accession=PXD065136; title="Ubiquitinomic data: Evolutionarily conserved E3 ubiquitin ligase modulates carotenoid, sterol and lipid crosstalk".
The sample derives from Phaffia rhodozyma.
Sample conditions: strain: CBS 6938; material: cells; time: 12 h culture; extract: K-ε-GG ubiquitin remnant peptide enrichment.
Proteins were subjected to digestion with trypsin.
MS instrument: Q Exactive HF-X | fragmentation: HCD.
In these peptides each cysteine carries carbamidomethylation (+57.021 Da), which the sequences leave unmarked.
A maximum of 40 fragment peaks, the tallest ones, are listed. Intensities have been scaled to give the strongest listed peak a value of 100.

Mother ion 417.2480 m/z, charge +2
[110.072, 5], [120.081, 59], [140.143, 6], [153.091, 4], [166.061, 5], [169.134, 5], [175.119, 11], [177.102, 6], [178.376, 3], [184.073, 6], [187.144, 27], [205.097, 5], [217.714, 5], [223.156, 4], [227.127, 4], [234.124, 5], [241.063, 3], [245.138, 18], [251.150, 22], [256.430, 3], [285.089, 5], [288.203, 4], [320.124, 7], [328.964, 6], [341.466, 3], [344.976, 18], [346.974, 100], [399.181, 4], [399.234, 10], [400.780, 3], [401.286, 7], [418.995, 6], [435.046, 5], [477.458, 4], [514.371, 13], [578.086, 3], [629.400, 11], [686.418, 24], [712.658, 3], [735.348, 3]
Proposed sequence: FGDLILR
Posterior probability: 99%
Modified residues: none
Molecular formula: C39H64N10O10
Monoisotopic mass: 832.4807 Da
Share of listed intensity explained: 33%
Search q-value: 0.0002
Observed mass: 832.481 Da
Interpreted peaks: y1 175.119, y2 288.203, y3 401.286, y4 514.371, y5 629.400, y6 686.418, b2 205.097, b3 320.124, a2 177.102, imm. F 120.081